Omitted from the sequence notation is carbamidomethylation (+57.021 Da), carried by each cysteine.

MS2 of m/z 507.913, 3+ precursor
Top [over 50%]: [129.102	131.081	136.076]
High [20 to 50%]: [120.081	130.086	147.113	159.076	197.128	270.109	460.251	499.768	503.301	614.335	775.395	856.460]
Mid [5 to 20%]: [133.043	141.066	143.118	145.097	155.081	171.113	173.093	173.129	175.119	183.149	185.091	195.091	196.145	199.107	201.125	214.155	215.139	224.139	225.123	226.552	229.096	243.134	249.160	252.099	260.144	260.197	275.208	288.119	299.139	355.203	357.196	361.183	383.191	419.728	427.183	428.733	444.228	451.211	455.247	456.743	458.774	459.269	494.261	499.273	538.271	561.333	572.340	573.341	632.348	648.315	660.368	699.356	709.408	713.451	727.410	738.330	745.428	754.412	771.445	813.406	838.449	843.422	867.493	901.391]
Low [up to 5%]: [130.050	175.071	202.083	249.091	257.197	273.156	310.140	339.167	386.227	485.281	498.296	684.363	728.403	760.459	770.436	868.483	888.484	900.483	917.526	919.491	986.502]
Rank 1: M[Oxidation]EGLYVDHDVTVK
How sure: possible, 55%
Fragment ions: 129.102: y1-H2O | 130.086: y1-NH3 | 136.076: Y immonium | 147.113: y1 | 215.139: y4-NH3++ | 249.091: a2 | 270.109: b3-CH4SO | 383.191: b4-CH4SO | 456.743: y8++ | 538.271: y9++ | 561.333: y5 | 813.406: y7

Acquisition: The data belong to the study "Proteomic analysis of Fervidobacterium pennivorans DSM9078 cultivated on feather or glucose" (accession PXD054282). Sample species: Fervidobacterium pennivorans DSM 9078. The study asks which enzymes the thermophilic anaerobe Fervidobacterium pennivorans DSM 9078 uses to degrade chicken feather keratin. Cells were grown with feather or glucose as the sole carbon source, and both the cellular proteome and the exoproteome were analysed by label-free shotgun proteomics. Sample conditions: strain: DSM 9078; genome: CP003260. The proteins had been digested by trypsin. Mass spectrometer used: Orbitrap Exploris 480.